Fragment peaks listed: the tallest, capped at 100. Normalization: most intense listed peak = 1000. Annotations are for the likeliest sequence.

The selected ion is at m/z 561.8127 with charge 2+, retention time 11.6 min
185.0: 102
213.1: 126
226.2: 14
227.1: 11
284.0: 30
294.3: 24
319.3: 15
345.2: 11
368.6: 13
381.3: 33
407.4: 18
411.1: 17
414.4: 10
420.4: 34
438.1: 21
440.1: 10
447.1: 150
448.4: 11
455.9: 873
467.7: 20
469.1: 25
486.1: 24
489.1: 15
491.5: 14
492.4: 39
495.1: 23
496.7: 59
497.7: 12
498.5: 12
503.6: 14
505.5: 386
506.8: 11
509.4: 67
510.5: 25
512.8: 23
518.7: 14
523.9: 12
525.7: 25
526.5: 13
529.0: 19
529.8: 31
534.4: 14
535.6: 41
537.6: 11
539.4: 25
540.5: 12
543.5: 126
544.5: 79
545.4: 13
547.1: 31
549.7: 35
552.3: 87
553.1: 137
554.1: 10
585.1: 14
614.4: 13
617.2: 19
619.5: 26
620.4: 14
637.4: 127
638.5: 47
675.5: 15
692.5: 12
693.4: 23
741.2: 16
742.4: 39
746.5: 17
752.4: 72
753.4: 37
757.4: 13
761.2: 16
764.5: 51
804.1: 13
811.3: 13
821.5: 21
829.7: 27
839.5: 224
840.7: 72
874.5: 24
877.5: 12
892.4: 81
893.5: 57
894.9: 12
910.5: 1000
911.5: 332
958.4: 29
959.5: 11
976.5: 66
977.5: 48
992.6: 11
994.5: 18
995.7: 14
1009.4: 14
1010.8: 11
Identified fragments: y(8) (910.5), y(8)++ (455.9), y(9)++ (505.5), y(8) isotope (911.5), y(7) (839.5), p-H2O++ (553.1), y(5) (637.4), b(2) (213.1), y(8)-H2O (892.4), y(7) isotope (840.7), y(6) (752.4), y(4) (509.4), b(9) (976.5), b(9) isotope (977.5), y(5) isotope (638.5), b(7) (742.4), y(6) isotope (753.4), y(7)++ (420.4), y(3) (381.3), y(4) isotope (510.5), y(2) (294.3), y(7)-H2O (821.5)
Best match: IVASDKQSFK (99%)
Molecular formula: C50H83N13O16
Share of listed intensity explained: 68%
Cleavages seen: 9 of 9
Measured neutral mass: 1121.611 Da
Residues the ladder does not order: none

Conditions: Sample details: organism: Thraustochytrium sp; strain: ATCC 26185; material: cells; treatment: NaCl 0 g/L. The peptides result from digestion with trypsin. MS2 fragmentation method: CID. Expect fragment mass errors of up to 0.5 m/z.